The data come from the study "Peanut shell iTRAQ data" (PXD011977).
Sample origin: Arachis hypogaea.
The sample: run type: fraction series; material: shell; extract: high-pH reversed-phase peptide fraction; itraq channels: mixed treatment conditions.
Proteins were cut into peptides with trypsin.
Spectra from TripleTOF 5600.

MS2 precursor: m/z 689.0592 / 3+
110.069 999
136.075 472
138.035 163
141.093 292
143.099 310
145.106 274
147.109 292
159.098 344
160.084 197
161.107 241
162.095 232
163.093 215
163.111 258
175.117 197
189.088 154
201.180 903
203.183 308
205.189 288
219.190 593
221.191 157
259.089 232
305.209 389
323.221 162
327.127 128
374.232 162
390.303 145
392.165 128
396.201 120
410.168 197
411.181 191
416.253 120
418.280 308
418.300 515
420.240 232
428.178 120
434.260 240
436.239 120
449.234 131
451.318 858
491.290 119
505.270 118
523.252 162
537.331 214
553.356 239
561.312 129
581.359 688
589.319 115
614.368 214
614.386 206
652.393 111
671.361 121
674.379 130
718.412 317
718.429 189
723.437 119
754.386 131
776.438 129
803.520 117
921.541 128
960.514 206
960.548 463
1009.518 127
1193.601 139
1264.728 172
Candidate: [iTRAQ8plex]-LYHLEIALGHYK[iTRAQ8plex]
How sure: very strong, 99%
Formula: C84[13C]14H153N23[15N]2O23
Monoisotopic mass: 2064.1982 Da
Share of listed intensity explained: 32%
Backbone bonds with an ion: 8 of 11
Observed mass: 2064.156 Da
Annotated peaks: 110.069 [imm H] | 136.075 [imm Y] | 390.303 [a1+] | 416.253 [b4++] | 418.300 [b1+] | 451.318 [y1+] | 553.356 [a2+] | 581.359 [b2+] | 614.386 [y2+] | 718.412 [b3+] | 921.541 [y5+] | 960.548 [b5+]